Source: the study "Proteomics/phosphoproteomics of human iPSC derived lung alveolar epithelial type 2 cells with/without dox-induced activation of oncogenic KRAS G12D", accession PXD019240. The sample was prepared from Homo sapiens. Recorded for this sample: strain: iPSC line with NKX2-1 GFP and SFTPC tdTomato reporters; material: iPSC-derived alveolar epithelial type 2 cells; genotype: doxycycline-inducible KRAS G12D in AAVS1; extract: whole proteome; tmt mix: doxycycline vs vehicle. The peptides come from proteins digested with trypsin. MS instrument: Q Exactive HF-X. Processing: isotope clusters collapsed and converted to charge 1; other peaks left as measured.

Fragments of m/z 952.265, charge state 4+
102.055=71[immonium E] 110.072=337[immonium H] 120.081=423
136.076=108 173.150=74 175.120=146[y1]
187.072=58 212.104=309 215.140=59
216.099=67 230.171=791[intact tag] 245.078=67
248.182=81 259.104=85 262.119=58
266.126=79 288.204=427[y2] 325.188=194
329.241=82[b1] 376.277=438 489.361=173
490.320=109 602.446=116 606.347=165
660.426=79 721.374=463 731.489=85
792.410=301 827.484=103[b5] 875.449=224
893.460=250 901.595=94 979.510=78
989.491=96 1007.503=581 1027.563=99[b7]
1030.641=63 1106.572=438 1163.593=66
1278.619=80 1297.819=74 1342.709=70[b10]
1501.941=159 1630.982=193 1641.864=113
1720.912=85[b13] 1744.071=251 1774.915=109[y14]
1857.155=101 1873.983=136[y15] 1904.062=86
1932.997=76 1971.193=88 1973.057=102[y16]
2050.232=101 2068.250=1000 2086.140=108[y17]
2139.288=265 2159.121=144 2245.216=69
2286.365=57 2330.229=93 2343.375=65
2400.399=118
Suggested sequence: [TMT6plex]-VLQQEAEIDSIHQLVVGATENIK[TMT6plex]EGNEDIR (probable)
PTMs: a TMT 6/10/11-plex tag on the N-terminus and a TMT 6/10/11-plex tag on K23; Molecular formula: C158[13C]8H275N43[15N]2O56; Theoretical neutral mass: 3805.0263 Da; Share of listed intensity explained: 24%; Backbone bonds with an ion: 10 of 29; Source protein: Syntaxin-18 (STX18, Q9P2W9); Taxon: Homo sapiens; Residues the ladder does not order: L2-E5, A6-E7, I8-S10, I11-Q13, G17-D28